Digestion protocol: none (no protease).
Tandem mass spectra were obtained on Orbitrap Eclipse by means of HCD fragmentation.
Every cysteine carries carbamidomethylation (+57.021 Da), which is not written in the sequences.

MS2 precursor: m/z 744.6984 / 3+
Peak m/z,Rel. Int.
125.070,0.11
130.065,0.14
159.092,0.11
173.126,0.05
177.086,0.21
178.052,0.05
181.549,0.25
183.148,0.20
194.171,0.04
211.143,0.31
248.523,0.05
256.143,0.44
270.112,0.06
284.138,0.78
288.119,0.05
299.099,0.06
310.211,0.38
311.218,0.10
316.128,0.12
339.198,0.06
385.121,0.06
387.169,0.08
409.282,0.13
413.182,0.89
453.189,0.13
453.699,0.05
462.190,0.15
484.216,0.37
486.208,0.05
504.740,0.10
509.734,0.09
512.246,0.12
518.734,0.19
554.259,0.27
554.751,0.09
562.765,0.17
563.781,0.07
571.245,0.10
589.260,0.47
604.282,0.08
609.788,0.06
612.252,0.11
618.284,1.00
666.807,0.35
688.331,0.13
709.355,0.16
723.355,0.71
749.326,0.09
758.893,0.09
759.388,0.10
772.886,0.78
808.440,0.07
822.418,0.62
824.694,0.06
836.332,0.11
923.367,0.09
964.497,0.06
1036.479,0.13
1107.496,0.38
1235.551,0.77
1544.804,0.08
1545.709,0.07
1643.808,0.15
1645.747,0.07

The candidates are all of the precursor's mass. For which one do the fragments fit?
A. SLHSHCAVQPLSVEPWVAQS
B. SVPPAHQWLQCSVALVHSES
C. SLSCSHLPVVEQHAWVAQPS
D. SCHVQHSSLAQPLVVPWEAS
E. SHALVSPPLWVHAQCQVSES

Option D. Looking at matched b and y ions, we get 1 for A, 1 for B, 1 for C, 19 for D and 0 for E.

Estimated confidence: 99%
Ion assignments: 159.092 imm W, 177.086 y2, 183.148 int PL-CO, 211.143 int PL, 256.143 int PW-CO, 284.138 int PW, 288.119 y3-H2O, 310.211 int PLV, 316.128 int WE, 409.282 int PLVV, 413.182 int PWE, 453.189 b8-H2O^2, 462.190 b8^2, 484.216 int PWEA, 509.734 b9-H2O^2, 512.246 int VPWE, 518.734 b9^2, 554.259 b10^2, 571.245 y5-H2O, 589.260 y5, 612.252 b5, 618.284 b11^2, 666.807 b12^2, 688.331 y6, 723.355 b13^2, 749.326 b6, 772.886 b14^2, 822.418 b15^2, 836.332 b7, 923.367 b8, 1036.479 b9, 1107.496 b10, 1235.551 b11, 1643.808 b15